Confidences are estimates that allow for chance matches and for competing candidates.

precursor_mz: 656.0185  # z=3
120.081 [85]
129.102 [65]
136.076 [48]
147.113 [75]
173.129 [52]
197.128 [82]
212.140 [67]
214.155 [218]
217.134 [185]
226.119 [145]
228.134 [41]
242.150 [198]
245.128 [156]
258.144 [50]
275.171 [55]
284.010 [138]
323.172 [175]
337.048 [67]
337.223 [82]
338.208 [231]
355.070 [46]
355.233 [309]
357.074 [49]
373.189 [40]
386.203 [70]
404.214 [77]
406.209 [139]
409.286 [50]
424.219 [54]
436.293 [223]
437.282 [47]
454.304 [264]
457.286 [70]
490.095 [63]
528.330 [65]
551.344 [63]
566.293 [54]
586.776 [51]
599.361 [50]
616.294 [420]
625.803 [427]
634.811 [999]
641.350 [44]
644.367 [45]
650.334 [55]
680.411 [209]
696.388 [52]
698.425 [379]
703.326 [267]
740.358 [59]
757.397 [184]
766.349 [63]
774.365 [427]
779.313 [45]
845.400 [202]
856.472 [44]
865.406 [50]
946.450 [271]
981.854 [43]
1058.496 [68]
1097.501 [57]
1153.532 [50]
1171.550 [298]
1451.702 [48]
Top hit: QILVPFPPQTAASPDEQK (probable)
Theoretical neutral mass: 1965.0207 Da
Bond coverage: 13 of 17
Protein: DNA-directed RNA polymerase III subunit RPC5 (POLR3E, Q9NVU0)
Protein positions: 618-635
Residues whose order the peaks leave open: Q1-I2, P5-F6, P8-Q9, P14-D15
Matched peaks:
120.081	imm. F
129.102	y1-H2O
147.113	y1
197.128	int(VP)
214.155	a2
217.134	int(PF-CO)
226.119	int(PQ)
242.150	b2
245.128	int(PF)
258.144	y2-NH3
275.171	y2
323.172	int(PPQ)
337.223	b3-H2O
338.208	b3-NH3
355.233	b3
386.203	y3-H2O
404.214	y3
424.219	int(PPQT)
436.293	b4-H2O
437.282	b4-NH3
454.304	b4
566.293	int(PPQTAA)
616.294	y5
625.803	y12-H2O(2+)
634.811	y12(2+)
650.334	parent-NH3(3+)
680.411	b6-H2O
698.425	b6
703.326	y6
774.365	y7
845.400	y8
946.450	y9
1171.550	y11

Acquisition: Source species: Homo sapiens. Proteolysis: trypsin. Fragmentation: HCD.